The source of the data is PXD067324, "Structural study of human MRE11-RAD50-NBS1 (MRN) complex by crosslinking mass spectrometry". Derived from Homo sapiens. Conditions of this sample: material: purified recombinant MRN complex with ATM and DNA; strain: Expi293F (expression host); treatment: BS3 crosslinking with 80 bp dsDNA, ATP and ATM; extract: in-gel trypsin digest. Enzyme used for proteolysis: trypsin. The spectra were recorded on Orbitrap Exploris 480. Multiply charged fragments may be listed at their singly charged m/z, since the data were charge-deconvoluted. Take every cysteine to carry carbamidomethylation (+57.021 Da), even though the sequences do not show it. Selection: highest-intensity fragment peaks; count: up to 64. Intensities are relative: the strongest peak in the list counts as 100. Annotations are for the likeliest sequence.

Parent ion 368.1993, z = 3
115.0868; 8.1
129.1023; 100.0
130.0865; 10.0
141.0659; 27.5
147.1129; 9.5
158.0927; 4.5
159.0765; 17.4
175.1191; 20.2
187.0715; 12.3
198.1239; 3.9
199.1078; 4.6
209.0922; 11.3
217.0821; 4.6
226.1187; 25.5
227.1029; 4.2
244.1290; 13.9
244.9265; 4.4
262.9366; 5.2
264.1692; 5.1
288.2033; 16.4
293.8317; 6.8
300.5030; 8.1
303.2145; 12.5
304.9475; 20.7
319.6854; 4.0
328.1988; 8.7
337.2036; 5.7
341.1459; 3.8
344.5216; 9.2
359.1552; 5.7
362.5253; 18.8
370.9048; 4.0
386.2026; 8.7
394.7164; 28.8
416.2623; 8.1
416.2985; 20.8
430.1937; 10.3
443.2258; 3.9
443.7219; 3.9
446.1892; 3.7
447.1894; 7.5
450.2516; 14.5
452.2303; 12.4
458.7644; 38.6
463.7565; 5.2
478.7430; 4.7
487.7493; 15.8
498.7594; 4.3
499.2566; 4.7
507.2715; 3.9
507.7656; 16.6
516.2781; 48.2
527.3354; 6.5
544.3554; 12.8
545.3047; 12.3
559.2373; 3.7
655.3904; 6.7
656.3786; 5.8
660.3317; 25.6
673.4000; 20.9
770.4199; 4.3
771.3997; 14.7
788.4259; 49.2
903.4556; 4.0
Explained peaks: 147.1129: y1, 303.2145: y2, 416.2985: y3, 544.3554: y4, 673.4000: y5, 337.2036: y5 2+, 788.4259: y6, 394.7164: y6 2+, 458.7644: y7 2+, 516.2781: y8 2+, 344.5216: y8 3+, 187.0715: b2, 430.1937: b4, 559.2373: b5, 478.7430: b8 2+, 129.1023: y1-H2O, 130.0865: y1-NH3, 527.3354: y4-NH3, 264.1692: y4-NH3 2+, 655.3904: y5-H2O, 656.3786: y5-NH3, 328.1988: y5-H2O 2+, 770.4199: y6-H2O, 771.3997: y6-NH3, 386.2026: y6-NH3 2+, 450.2516: y7-NH3 2+, 507.2715: y8-H2O 2+, 507.7656: y8-NH3 2+, 159.0765: a2, 362.5253: precursor-NH3 3+, 244.1290: int DK, 359.1552: int DKD
Top candidate: ADKDEQIRK
Confidence in the match: high, 99%
Calculated mass: 1101.5778 Da
Cleavages seen: 8 of 8
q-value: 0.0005
Taxon: Homo sapiens
Order taken from the database: none